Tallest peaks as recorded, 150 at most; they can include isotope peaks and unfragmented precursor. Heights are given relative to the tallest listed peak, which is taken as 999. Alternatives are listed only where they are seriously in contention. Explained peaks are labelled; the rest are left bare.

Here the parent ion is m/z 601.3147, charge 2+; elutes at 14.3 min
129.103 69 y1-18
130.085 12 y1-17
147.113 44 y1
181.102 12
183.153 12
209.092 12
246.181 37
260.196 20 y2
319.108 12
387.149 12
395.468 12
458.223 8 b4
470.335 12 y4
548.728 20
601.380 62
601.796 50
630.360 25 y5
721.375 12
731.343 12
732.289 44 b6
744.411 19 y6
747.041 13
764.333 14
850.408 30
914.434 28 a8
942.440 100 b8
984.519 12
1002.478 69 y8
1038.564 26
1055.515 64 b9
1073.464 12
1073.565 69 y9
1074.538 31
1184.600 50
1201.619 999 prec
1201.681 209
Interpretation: KAEENC(cam)PLIK
P(correct): 99%
Modifications: carbamidomethylation on C6 | Chemical formula: C51H88N14O17S | Precursor mass error: -2.0 ppm | Bonds covered: 7 of 9 | Protein match: Ig-like domain-containing protein (T265_15462, A0A074YYL9) | Order taken from the database: P7-L8

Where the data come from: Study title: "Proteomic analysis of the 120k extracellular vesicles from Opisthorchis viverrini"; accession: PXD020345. The sample material stems from Opisthorchis viverrini. The sample was digested using trypsin. The mass spectrometer was TripleTOF 6600.